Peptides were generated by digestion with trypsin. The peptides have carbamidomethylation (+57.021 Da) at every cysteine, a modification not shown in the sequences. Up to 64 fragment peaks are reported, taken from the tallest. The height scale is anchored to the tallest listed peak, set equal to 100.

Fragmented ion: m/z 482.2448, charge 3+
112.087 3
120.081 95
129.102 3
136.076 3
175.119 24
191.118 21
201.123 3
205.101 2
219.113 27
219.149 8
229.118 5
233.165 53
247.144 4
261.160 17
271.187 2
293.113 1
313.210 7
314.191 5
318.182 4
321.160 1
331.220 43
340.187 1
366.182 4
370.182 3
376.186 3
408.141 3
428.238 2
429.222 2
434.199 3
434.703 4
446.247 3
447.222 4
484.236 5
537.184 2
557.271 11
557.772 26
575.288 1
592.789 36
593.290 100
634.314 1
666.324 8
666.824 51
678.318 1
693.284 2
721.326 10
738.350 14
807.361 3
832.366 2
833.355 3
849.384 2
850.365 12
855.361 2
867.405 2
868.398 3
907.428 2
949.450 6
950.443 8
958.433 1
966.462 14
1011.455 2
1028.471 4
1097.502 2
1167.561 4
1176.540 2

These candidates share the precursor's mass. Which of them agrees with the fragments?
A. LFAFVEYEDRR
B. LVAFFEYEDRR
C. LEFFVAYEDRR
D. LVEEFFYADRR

Candidate A. Counting the matched b and y ions gives 12 for A, 8 for B, 6 for C and 4 for D.

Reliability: 0.99
Identified fragments:
112.087 → imm(R-17)
120.081 → imm(F)
136.076 → imm(Y)
175.119 → y1
191.118 → internal-FA-28
201.123 → internal-VE-28
219.113 → internal-FA
219.149 → internal-FV-28
229.118 → internal-VE
233.165 → a2
247.144 → internal-FV
261.160 → b2
293.113 → internal-EY
313.210 → y2-18
314.191 → b3-18
318.182 → internal-AFV
331.220 → y2
366.182 → internal-FAF
376.186 → internal-FVE
408.141 → internal-YED
428.238 → y3-18
429.222 → y3-17
434.199 → y6^2
446.247 → y3
447.222 → internal-AFVE
537.184 → internal-EYED
557.271 → y8^2
575.288 → y4
592.789 → y9^2
666.324 → y10^2
721.326 → y5-17
738.350 → y5
849.384 → y6-18
850.365 → y6-17
867.405 → y6
949.450 → y7-17
966.462 → y7